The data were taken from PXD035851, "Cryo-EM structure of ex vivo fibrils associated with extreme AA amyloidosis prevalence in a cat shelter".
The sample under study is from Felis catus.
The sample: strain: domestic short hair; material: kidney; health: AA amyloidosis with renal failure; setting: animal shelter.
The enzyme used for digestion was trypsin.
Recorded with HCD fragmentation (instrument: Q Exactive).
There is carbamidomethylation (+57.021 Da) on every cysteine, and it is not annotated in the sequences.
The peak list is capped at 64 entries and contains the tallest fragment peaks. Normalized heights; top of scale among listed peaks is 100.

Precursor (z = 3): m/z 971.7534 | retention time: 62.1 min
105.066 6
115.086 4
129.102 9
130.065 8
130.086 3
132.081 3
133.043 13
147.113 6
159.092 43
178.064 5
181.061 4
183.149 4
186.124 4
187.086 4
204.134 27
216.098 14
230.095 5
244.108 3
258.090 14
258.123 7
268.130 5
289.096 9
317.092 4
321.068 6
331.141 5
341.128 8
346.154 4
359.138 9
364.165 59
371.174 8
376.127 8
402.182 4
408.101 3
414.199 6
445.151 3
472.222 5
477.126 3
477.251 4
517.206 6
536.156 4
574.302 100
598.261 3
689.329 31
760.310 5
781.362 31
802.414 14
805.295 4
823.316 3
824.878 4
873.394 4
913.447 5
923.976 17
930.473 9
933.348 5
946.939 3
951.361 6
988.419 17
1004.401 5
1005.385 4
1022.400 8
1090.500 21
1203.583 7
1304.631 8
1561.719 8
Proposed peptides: {"SQCCSSLGAAWGSPCTLCQLDPICGK": "very strong, 99%"}
Chemical formula: C118H189N35O41S5; Theoretical neutral mass: 2912.2384 Da; Mass error: -0.0 ppm; Bond coverage: 19 of 25; Species: Felis catus
Peak assignments: y(1) +K 147.113, y(2) +G 204.134, y(3) +C 364.165, y(4) +I 477.251, y(5) +P 574.302, y(6) +D 689.329, y(7) +L 802.414, y(8) +Q 930.473, y(9) +C 1090.500, y(10) +L 1203.583, y(11) +T 1304.631, y(13) +PC 1561.719, y(13)++ 781.362, y(14)++ +S 824.878, b(2) +SQ 216.098, b(3) +C 376.127, b(4) +C 536.156, b(7) +SSL 823.316, b(9) +GA 951.361, b(10) +A 1022.400, y(1)-H2O 129.102, y(1)-NH3 130.086, y(2)-H2O 186.124, y(3)-H2O 346.154, y(8)-NH3 913.447, b(7)-H2O 805.295, b(9)-H2O 933.348, b(10)-H2O 1004.401, b(10)-NH3 1005.385, internal-PC-CO 230.095, internal-WG 244.108, internal-PC 258.090, internal-AW 258.123, internal-QC 289.096, internal-CC 321.068, internal-WGS 331.141, internal-PCT-H2O 341.128, internal-PCT 359.138, internal-PIC 371.174, internal-LCQ 402.182, internal-CCS 408.101, internal-PCTL 472.222, internal-CQLD 517.206, internal-PCTLCQ 760.310, C(cam) immonium 133.043, W immonium 159.092